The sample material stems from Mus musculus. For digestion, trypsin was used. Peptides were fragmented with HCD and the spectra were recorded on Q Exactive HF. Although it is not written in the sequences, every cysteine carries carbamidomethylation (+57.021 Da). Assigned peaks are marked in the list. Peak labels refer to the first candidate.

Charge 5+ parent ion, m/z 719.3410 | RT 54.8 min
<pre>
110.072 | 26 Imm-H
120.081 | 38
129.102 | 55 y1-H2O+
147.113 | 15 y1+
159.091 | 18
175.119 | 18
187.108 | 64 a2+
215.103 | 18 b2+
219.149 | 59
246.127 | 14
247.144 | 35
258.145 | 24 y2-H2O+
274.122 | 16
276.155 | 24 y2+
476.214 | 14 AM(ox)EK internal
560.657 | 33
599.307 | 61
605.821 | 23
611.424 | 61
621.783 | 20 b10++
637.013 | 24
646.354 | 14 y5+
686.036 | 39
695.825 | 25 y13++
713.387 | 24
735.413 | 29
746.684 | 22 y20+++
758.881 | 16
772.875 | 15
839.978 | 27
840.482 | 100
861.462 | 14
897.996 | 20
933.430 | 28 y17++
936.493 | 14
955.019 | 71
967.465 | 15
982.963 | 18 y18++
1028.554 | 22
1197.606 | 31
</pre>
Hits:
1. DVMQNHLLQM(diox)LCLVAM(ox)EKPATTGSDDVRDEK [0.25]
2. DVM(diox)QNHLLQMLCLVAM(ox)EKPATTGSDDVRDEK [0.10]
3. another sequence or form [0.65]
Localization is not certain.